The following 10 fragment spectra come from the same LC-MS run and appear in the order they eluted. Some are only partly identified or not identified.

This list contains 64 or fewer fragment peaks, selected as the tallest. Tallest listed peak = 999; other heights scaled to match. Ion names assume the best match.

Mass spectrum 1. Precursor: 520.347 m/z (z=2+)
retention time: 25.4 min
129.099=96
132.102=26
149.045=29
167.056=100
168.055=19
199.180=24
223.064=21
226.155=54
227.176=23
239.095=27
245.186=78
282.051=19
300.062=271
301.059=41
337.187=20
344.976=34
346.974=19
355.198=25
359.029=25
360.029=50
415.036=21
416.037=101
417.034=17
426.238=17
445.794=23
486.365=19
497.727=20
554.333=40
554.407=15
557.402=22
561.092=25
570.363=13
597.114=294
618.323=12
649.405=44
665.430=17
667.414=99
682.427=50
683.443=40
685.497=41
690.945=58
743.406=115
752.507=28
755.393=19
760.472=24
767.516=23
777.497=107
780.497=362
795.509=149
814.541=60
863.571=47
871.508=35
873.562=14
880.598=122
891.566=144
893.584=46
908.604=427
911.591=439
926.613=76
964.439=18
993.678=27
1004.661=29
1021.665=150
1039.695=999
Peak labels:
- y1, 132.102
- y2, 245.186
- y4, 486.365
- y5, 557.402
- y6, 685.497
- y7, 814.541
- y8, 911.591
- b2, 226.155
- b3, 355.198
- b5, 554.333
- b6, 682.427
- b7, 795.509
- y2-H2O, 227.176
- y8-H2O, 893.584
- b3-H2O, 337.187
- b7-H2O, 777.497
- b8-NH3, 891.566
- b8-H2O++, 445.794
- a7, 767.516
- precursor, 1039.695
- internal PEKA, 426.238
- internal PEKAKL, 667.414
Interpretation: KPEKAKLLL (confidence 99%)
Elemental formula: C49H90N12O12; Explained intensity: 46%; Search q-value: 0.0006; Observed mass: 1038.679 Da

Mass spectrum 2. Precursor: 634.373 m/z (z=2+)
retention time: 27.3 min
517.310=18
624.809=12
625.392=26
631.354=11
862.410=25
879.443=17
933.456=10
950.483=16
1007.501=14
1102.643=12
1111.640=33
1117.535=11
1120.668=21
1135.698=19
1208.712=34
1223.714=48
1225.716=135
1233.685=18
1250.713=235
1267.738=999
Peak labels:
- y10, 1111.640
- b10, 1102.643
- precursor, 1267.738
Interpretation: RPRPGRPTALF (confidence 60%); another sequence or form (confidence 40%)
Observed mass: 1266.731 Da

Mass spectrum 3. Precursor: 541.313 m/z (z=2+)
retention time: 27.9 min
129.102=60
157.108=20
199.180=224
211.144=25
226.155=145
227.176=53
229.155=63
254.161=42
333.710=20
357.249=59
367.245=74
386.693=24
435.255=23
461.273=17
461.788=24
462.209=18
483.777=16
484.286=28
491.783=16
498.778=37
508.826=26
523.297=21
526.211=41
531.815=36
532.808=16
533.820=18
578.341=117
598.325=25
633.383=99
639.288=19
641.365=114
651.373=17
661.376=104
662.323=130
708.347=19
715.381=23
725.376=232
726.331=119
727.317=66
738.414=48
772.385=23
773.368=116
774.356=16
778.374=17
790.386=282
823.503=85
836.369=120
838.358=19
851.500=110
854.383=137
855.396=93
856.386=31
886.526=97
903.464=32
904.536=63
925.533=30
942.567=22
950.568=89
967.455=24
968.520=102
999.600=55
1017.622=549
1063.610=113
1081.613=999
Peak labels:
- y3, 357.249
- y6, 715.381
- b2, 254.161
- b3, 367.245
- b5, 578.341
- b6, 725.376
- b6-CH4SO, 661.376
- b6-NH3, 708.347
- b8-CH4SO, 886.526
- precursor, 1081.613
Interpretation: RPLPNM(ox)PKL (confidence 90%)
Elemental formula: C48H84N14O12S; Explained intensity: 32%; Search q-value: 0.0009; Observed mass: 1080.611 Da
Likely also present: LPRHHPLVL (2+, m/z 541.34): b2 211.144, b5 641.365, b6 738.414, b7 851.500, b8 950.568

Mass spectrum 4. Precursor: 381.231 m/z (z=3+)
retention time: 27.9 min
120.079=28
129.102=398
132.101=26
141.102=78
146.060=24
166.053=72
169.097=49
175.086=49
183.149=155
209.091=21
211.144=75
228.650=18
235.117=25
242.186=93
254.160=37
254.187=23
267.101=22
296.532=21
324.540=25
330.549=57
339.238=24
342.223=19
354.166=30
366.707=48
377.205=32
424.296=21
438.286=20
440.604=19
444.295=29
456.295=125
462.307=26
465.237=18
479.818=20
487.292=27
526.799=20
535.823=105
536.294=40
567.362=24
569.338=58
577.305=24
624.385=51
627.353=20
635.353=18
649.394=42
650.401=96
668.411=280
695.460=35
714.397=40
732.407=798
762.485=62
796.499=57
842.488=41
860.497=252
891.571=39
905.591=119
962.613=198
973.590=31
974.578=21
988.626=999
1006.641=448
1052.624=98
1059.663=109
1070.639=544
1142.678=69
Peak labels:
- y1, 166.053
- y2, 267.101
- y5, 635.353
- y6, 732.407
- y6++, 366.707
- y7, 860.497
- y8, 973.590
- y8++, 487.292
- y9, 1070.639
- y9++, 535.823
- b2, 169.097
- y6-CH4SO, 668.411
- y6-H2O, 714.397
- y7-CH4SO, 796.499
- y7-H2O, 842.488
- y9-CH4SO, 1006.641
- y9-H2O, 1052.624
- b9-H2O++, 479.818
- a2, 141.102
- a3, 254.187
- internal PLK, 339.238
- internal PVRIT, 567.362
Interpretation: APLKPVRITM(ox) (confidence 99%)
Elemental formula: C51H92N14O13S; Explained intensity: 48%; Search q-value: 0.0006; Observed mass: 1140.671 Da

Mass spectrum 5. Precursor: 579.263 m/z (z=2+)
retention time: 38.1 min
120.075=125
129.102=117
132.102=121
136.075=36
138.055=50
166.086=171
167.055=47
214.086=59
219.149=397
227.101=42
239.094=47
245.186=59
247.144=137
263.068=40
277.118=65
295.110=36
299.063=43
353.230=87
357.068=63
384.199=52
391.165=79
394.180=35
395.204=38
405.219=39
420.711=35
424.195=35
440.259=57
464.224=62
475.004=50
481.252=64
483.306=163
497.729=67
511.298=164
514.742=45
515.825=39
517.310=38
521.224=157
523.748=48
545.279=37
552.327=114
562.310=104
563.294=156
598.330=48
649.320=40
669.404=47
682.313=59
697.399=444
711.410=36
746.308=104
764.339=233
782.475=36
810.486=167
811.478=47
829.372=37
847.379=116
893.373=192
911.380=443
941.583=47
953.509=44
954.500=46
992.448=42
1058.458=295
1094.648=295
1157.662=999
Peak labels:
- y1, 166.086
- y4, 521.224
- y5, 649.320
- y6, 764.339
- y7, 911.380
- y8, 1058.458
- b2, 247.144
- b3, 394.180
- b8, 992.448
- y2-H2O, 277.118
- y7-CH4SO, 847.379
- y7-H2O, 893.373
- a2, 219.149
- internal M(ox)DK, 391.165
Interpretation: VFM(ox)DKPEEF (confidence 99%)
Elemental formula: C53H76N10O17S; Explained intensity: 33%; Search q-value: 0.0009; Observed mass: 1156.511 Da

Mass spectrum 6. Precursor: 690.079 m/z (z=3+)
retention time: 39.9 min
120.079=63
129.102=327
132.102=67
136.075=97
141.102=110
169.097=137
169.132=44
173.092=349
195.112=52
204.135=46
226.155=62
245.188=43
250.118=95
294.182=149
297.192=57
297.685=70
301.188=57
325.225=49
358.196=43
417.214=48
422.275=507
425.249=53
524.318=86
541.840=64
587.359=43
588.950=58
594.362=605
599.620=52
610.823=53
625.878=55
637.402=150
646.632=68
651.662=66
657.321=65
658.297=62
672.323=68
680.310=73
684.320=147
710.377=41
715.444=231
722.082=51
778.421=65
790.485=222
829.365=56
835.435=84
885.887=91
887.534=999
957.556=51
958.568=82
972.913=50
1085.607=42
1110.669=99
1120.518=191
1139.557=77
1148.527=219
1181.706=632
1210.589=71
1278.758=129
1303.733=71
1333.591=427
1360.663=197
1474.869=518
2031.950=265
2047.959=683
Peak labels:
- y2, 173.092
- y3, 301.188
- y6, 594.362
- y6++, 297.685
- y8, 790.485
- y9, 887.534
- y10, 958.568
- y13, 1303.733
- b2, 169.097
- b3, 297.192
- b4, 425.249
- b5, 524.318
- b6, 637.402
- b10, 1110.669
- b11, 1181.706
- b12, 1278.758
- b14, 1474.869
- a2, 141.102
- internal PP, 195.112
- internal PK, 226.155
- internal PPV, 294.182
- internal PVK, 325.225
- internal PTFA, 417.214
- internal PPVK, 422.275
- internal PPVPPV, 587.359
- immonium F, 120.079
Interpretation: APKQVIKPTFAPPVPPVKPG (confidence 99%)
Elemental formula: C100H162N24O23; Explained intensity: 55%; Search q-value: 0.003; Observed mass: 2067.215 Da

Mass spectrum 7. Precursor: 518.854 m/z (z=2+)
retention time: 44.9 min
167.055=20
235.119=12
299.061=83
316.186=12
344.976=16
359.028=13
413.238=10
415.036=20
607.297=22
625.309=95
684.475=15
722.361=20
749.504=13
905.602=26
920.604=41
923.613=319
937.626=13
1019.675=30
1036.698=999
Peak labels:
- y6, 684.475
- y8, 937.626
- b7, 749.504
- b8, 905.602
- y8-NH3, 920.604
- precursor, 1036.698
Interpretation: VPRLIGIRL (confidence 90%)
Elemental formula: C48H89N15O10; Explained intensity: 62%; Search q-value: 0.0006; Observed mass: 1035.693 Da
Likely also present: HPYGLGPPSL (2+, m/z 519.28): b2 235.119, y3 316.186, y4 413.238, b6 625.309, b7 722.361

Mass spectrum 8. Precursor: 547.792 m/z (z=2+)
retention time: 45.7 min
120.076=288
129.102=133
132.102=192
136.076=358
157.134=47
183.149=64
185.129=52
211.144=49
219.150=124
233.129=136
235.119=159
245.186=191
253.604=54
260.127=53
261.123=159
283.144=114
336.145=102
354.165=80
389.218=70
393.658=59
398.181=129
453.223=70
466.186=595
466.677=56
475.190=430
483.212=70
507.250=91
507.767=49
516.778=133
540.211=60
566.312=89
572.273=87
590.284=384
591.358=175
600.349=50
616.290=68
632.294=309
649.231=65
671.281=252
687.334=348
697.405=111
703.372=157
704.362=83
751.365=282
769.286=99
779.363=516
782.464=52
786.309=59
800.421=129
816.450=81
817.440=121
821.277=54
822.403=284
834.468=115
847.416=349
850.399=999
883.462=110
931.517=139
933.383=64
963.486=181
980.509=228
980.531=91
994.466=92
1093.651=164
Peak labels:
- y1, 132.102
- y2, 245.186
- y5, 600.349
- y6, 697.405
- y7, 834.468
- y8, 931.517
- b2, 261.123
- b3, 398.181
- b5, 632.294
- b6, 779.363
- b7, 850.399
- b8, 963.486
- a2, 233.129
- a6, 751.365
- a7, 822.403
- internal PHFA, 453.223
- internal PHFAL, 566.312
- internal PHPHFA, 687.334
- immonium Y, 136.076
Interpretation: YPHPHFALL (confidence 99%)
Elemental formula: C55H75N13O11; Explained intensity: 44%; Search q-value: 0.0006; Observed mass: 1093.569 Da

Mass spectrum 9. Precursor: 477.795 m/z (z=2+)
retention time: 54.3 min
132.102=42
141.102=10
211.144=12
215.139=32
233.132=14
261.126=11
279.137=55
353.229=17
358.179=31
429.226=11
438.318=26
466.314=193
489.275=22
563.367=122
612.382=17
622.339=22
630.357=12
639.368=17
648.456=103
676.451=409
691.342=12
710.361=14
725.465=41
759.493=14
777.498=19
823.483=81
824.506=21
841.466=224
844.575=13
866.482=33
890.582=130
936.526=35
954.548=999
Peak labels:
- y1, 132.102
- y2, 279.137
- y4, 489.275
- b3, 353.229
- b4, 466.314
- b5, 563.367
- b6, 676.451
- b7, 823.483
- y2-CH4SO, 215.139
- y2-H2O, 261.126
- b7-CH4SO, 759.493
- a4, 438.318
- a6, 648.456
- internal PLM(ox), 358.179
Interpretation: RPVLPLM(ox)L (confidence 99%)
Elemental formula: C44H79N11O10S; Explained intensity: 41%; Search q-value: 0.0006; Observed mass: 953.575 Da

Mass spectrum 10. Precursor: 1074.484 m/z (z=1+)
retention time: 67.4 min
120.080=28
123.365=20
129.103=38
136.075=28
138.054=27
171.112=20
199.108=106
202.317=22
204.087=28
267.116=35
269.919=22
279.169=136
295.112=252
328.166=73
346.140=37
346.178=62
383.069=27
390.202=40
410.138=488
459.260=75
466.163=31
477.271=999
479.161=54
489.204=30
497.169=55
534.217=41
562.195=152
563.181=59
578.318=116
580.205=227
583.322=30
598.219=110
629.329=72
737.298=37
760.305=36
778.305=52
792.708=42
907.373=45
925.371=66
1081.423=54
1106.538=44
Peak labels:
- y2, 279.169
- y4, 477.271
- y5, 578.318
- b2, 295.112
- b3, 410.138
- b4, 497.169
- b5, 598.219
- y4-H2O, 459.260
- b3-CH4SO, 346.140
- b4-H2O, 479.161
- b5-CH4SO, 534.217
- b5-H2O, 580.205
- b7-H2O, 778.305
- b8-H2O, 925.371
- a2, 267.116
- internal TP-CO, 171.112
- internal TP, 199.108
- internal PTF-H2O, 328.166
- internal PTF, 346.178
- immonium F, 120.080
Interpretation: M(ox)FDSTPTFL (confidence 99%)
Elemental formula: C49H71N9O16S; Explained intensity: 77%; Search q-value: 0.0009; Observed mass: 1073.477 Da

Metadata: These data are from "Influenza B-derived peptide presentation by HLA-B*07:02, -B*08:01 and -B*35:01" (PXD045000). The specimen is from Homo sapiens. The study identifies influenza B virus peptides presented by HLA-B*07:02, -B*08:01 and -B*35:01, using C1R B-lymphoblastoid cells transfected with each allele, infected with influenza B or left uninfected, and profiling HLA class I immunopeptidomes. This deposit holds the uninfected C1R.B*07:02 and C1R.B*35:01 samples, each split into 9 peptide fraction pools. Experimental condition: strain: C1R.B*07:02; material: B-lymphoblastoid cells; genotype: transfected with HLA-B*07:02; treatment: uninfected; extract: HLA class I peptides immunopurified with W6/32 antibody; fraction: pool 8. Digestion: none; peptides measured without protease treatment. Instrument of acquisition: Q Exactive.